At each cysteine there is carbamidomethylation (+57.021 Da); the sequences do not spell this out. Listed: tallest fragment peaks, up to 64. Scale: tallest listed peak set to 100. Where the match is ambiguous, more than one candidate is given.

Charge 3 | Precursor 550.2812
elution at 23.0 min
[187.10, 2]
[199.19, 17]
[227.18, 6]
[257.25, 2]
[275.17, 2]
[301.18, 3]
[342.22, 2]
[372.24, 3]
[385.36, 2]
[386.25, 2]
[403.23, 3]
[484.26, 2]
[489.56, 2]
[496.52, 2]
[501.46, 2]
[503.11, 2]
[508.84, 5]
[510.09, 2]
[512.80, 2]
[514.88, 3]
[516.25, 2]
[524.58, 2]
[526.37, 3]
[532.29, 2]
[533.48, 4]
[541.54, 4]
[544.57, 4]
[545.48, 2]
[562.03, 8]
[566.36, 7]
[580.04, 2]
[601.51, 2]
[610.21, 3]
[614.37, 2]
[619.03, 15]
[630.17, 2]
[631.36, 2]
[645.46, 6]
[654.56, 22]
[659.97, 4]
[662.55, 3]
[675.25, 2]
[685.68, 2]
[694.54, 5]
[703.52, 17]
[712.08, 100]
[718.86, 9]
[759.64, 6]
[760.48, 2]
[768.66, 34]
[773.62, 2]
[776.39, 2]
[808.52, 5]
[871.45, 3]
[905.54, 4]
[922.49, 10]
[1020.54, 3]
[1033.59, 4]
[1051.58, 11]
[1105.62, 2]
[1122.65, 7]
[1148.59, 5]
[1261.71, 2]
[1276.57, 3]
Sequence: LLDANAENNKYQQK, near certain
Modifications: none
Precursor error: +0.1 ppm
Matched intensity: 68%
Cleavages seen: 11 of 13
Measured neutral mass: 1647.822 Da
Residues whose order the peaks leave open: Q12-K14
Assignments: a2+ = 199.19 | b2+ = 227.18 | b3+ = 342.22 | y3-NH3+ = 386.25 | y3+ = 403.23 | y8++ = 526.37 | b10-H2O++ = 533.48 | y9++ = 562.03 | y4+ = 566.36 | y10++ = 619.03 | y11-H2O++ = 645.46 | y11++ = 654.56 | y5+ = 694.54 | y12++ = 712.08 | y13++ = 768.66 | y6+ = 808.52 | y7-NH3+ = 905.54 | y7+ = 922.49 | y8-H2O+ = 1033.59 | y8+ = 1051.58 | y9-NH3+ = 1105.62 | y9+ = 1122.65

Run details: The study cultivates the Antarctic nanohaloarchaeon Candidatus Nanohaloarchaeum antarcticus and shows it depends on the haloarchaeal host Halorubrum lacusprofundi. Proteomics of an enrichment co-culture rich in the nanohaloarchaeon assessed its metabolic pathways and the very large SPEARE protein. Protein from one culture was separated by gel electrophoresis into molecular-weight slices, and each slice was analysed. Conditions of this sample: run type: fraction series; organism: Candidatus Nanohaloarchaeum antarcticus with Halorubrum lacusprofundi (enrichment co-culture); material: cells (whole cell protein extract); extract: SDS-PAGE gel slice, in-gel trypsin digest; fraction: gel slice 52-95 kDa. Digest: trypsin. Tandem mass spectra were obtained on Orbitrap Fusion Lumos. MS2 resolution: low (0.5 m/z tolerance).